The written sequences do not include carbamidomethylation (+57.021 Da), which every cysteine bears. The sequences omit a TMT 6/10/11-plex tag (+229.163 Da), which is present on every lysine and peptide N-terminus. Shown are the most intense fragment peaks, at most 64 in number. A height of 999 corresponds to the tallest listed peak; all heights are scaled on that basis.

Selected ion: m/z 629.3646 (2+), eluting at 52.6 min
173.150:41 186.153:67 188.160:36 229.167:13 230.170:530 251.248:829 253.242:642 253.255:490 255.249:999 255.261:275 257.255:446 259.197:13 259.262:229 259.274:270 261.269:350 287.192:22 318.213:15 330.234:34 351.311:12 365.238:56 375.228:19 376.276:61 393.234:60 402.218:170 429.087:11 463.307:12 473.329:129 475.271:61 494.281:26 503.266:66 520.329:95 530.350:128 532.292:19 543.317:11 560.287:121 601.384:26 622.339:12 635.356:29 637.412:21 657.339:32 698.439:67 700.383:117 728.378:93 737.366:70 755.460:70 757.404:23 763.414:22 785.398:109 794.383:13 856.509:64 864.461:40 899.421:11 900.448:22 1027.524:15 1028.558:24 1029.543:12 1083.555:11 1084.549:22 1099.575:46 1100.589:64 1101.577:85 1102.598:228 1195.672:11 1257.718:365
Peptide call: GDTGPAGPK (very strong)
PTMs: only the fixed ones | Chemical formula: C49[13C]8H94N12[15N]2O17 | Precursor mass error: +1.3 ppm | Explained intensity: 28% | Backbone bonds with an ion: 8 of 8 | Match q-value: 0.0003 | Neutral mass: 1256.715 Da
Assignments:
230.170: cleaved tag
259.197: a1
287.192: b1
376.276: y1
402.218: b2
473.329: y2
475.271: a3
503.266: b3
530.350: y3
532.292: a4
560.287: b4
601.384: y4
657.339: b5
698.439: y5
700.383: a6
728.378: b6
755.460: y6
757.404: a7
785.398: b7
856.509: y7
1257.718: precursor

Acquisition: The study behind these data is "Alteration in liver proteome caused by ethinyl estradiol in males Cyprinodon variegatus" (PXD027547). Biological source: Cyprinodon variegatus. The study asks how the synthetic estrogen ethinyl estradiol changes the liver proteome of adult male sheepshead minnow. Fish were exposed to 100 ng/L ethinyl estradiol or a DMSO solvent control for 7 days. Five pools per treatment, each of three fish, were labelled in one TMT10-plex set and split into 8 fractions. Experimental condition: run type: fraction series; material: liver; sex: male; TMT mix: 5 ethinyl estradiol 100 ng/L pools and 5 solvent control (DMSO) pools; time: 7 days exposure. Enzymatic digestion was performed using trypsin. The peptides were measured on LTQ Orbitrap Elite.